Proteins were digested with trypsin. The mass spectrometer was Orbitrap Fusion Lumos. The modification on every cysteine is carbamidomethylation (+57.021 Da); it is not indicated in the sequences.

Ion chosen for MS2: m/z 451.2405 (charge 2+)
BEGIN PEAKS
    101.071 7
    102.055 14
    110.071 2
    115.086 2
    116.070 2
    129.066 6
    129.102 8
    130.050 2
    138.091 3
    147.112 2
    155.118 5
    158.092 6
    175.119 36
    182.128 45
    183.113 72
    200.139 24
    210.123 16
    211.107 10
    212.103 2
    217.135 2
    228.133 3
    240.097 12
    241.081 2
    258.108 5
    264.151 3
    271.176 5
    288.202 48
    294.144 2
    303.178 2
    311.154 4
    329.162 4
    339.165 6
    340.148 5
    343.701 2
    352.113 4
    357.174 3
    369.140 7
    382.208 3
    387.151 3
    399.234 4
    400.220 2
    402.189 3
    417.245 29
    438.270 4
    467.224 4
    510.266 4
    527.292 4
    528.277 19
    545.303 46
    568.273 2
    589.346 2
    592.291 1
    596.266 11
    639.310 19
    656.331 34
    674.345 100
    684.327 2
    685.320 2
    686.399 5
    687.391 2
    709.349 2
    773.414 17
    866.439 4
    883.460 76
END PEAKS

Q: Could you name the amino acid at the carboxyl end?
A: It is arginine (R).

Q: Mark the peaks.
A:
mz,ion
175.12,y1
288.20,y2
417.25,y3
545.30,y4
674.35,y5
773.41,y6
228.13,b2
357.17,b3
158.09,y1-NH3
271.18,y2-NH3
399.23,y3-H2O
400.22,y3-NH3
527.29,y4-H2O
528.28,y4-NH3
264.15,y4-H2O++
656.33,y5-H2O
329.16,y5-NH3++
210.12,b2-H2O
211.11,b2-NH3
339.17,b3-H2O
340.15,b3-NH3
467.22,b4-H2O
596.27,b5-H2O
709.35,b6-H2O
101.07,a1
200.14,a2
240.10,internal-EQ-H2O
258.11,internal-EQ
369.14,internal-EQE-H2O
387.15,internal-EQE
102.06,imm E

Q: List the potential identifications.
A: QVEQELR
Est. probability: 99%

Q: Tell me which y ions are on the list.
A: y1, y2, y3, y4, y5 and y6.

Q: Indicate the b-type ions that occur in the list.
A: b2 and b3.